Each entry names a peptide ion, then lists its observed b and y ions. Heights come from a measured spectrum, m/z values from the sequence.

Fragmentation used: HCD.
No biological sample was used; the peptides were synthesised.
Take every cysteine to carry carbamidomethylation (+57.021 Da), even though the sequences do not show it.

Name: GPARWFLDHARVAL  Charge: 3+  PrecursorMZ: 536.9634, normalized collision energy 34
- m/z=132.102, rel=100, label=y1
- m/z=155.081, rel=2, label=b2
- m/z=203.139, rel=57, label=y2
- m/z=302.207, rel=14, label=y3
- m/z=333.706, rel=11, label=y6++
- m/z=382.220, rel=4, label=b4
- m/z=458.309, rel=3, label=y4
- m/z=529.346, rel=12, label=y5
- m/z=540.772, rel=4, label=b9++
- m/z=568.299, rel=5, label=b5
- m/z=576.291, rel=37, label=b10++
- m/z=666.405, rel=10, label=y6
- m/z=703.876, rel=48, label=b12++
- m/z=715.367, rel=5, label=b6
- m/z=727.904, rel=3, label=y12++
- m/z=739.394, rel=13, label=b13++
- m/z=781.432, rel=7, label=y7
- m/z=943.478, rel=7, label=b8
- m/z=1041.584, rel=3, label=y9

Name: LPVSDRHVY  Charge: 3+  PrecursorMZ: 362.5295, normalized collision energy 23
- m/z=182.081, rel=5, label=y1
- m/z=211.144, rel=1, label=b2
- m/z=281.150, rel=3, label=y2
- m/z=388.688, rel=3, label=y6++
- m/z=403.219, rel=3, label=b7++
- m/z=438.222, rel=15, label=y7++
- m/z=452.754, rel=1, label=b8++
- m/z=486.749, rel=100, label=y8++
- m/z=574.310, rel=1, label=y4
- m/z=776.369, rel=14, label=y6
- m/z=875.437, rel=3, label=y7

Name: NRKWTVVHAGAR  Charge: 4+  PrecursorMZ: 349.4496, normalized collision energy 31
- m/z=175.119, rel=24, label=y1
- m/z=187.611, rel=4, label=y4++
- m/z=246.156, rel=6, label=y2
- m/z=256.140, rel=61, label=y5++
- m/z=271.151, rel=15, label=b2
- m/z=293.166, rel=9, label=b4++
- m/z=303.178, rel=61, label=y3
- m/z=305.675, rel=28, label=y6++
- m/z=341.195, rel=5, label=b8+++
- m/z=343.690, rel=3, label=b5++
- m/z=355.209, rel=8, label=y7++
- m/z=374.215, rel=100, label=y4
- m/z=393.224, rel=6, label=b6++
- m/z=399.246, rel=31, label=b3
- m/z=405.733, rel=13, label=y8++
- m/z=427.583, rel=1, label=y11+++
- m/z=442.759, rel=3, label=b7++
- m/z=511.274, rel=53, label=y5
- m/z=585.326, rel=3, label=b4
- m/z=610.342, rel=32, label=y6
- m/z=686.373, rel=2, label=b5
- m/z=709.410, rel=5, label=y7
- m/z=785.442, rel=5, label=b6
- m/z=810.458, rel=2, label=y8
- m/z=884.510, rel=2, label=b7